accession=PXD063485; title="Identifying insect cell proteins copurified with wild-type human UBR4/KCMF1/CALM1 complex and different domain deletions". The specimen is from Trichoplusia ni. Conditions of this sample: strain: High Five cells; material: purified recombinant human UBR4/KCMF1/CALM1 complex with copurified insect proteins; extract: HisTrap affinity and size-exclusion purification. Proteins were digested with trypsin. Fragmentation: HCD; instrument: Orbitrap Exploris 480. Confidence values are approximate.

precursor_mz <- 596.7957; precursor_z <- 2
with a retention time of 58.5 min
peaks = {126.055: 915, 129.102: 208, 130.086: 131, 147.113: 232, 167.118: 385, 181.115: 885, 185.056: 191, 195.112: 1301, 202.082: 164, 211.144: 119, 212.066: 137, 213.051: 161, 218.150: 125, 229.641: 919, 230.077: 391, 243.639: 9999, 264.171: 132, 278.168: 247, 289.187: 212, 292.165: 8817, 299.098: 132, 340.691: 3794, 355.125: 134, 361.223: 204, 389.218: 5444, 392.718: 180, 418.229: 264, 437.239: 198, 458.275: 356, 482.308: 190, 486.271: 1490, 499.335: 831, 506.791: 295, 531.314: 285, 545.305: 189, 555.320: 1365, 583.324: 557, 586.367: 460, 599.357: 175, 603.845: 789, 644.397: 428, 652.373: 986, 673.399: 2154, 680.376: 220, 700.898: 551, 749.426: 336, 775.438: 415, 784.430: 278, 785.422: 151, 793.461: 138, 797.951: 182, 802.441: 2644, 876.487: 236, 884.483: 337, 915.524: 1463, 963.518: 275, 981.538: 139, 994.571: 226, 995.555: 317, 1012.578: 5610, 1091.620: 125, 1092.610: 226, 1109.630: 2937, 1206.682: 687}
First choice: DNSTMLIEAAK
Confidence: 90%
PTMs: none | Elemental formula: C49H85N13O19S | Mass error: -3.1 ppm | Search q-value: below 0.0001 | Organism: Trichoplusia ni | Measured neutral mass: 1191.577 Da
Identified fragments: 147.113 is y1, 218.150 is y2, 289.187 is y3, 418.229 is y4, 531.314 is y5, 644.397 is y6, 775.438 is y7, 876.487 is y8, 963.518 is y9, 230.077 is b2, 129.102 is y1-18, 130.086 is y1-17, 212.066 is b2-18, 213.051 is b2-17, 299.098 is b3-18, 202.082 is a2